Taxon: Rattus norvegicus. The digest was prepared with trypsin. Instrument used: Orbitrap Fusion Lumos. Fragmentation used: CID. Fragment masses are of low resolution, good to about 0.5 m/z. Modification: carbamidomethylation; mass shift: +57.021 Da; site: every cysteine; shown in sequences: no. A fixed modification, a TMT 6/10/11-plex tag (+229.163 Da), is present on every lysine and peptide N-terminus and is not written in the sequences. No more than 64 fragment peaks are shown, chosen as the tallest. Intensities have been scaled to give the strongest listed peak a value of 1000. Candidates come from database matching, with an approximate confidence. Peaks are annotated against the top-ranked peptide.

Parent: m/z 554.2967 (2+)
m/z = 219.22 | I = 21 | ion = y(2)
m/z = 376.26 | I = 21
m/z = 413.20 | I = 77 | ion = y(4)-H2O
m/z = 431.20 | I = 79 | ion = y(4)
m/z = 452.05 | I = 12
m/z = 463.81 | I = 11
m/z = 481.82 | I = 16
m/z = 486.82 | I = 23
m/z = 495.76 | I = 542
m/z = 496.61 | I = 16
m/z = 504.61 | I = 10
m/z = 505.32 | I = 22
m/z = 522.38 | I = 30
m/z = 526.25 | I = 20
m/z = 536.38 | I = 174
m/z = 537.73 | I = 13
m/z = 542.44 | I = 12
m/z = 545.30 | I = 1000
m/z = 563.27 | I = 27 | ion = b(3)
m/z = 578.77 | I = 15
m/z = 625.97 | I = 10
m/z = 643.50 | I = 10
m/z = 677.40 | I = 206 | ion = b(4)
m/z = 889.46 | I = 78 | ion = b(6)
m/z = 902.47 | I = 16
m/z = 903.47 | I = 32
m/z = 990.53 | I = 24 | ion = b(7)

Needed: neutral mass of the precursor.
Evaluating 2 × (m/z − 1.00728) gives 1106.579 Da.

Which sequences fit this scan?
* IGYNPDTV (prob. 98%)